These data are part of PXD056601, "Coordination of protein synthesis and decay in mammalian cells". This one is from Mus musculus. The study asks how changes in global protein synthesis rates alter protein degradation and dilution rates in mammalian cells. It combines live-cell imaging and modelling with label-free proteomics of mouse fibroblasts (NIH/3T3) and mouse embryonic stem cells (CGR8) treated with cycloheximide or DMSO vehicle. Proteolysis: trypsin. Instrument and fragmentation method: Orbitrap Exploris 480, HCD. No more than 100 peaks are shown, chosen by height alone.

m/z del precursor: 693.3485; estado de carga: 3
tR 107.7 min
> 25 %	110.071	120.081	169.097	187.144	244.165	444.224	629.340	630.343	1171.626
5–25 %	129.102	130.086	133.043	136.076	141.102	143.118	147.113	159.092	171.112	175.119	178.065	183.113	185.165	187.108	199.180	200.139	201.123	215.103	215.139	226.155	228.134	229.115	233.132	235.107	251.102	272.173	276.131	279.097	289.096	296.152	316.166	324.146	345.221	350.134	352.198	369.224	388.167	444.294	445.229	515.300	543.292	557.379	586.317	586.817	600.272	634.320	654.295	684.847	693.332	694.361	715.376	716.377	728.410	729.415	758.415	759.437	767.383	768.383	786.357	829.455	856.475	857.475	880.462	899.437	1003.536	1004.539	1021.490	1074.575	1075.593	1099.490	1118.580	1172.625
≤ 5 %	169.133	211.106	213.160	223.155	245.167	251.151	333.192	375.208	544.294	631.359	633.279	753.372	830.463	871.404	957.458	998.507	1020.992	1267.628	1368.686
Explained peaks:
- 147.113: y1
- 244.165: y2
- 375.208: y3
- 633.279: y5
- 871.404: y7
- 1099.490: y9
- 324.146: b2
- 654.295: b6
- 767.383: b7
- 880.462: b8
- 129.102: y1-H2O
- 130.086: y1-NH3
- 226.155: y2-H2O
- 957.458: b17-H2O++
- 296.152: a2
- 110.071: H immonium
- 159.092: W immonium
- 245.167: y2 isotope
- 768.383: b7 isotope
Top hit: HWGSSVLLVDLTHEEMPK [0.99]
PTMs: none
Monoisotopic mass: 2077.0303 Da
Error: -3.2 ppm
Bonds covered: 10 of 17
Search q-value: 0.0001
Species: Mus musculus
Likely interfering peptide: TLPAFQVPYPPR (2+, m/z 693.38): y1 175.119, b2 215.139, y2 272.173, y3 369.224, y5 629.340, y6 728.410, y8 1003.536, y9 1074.575, y10 1171.626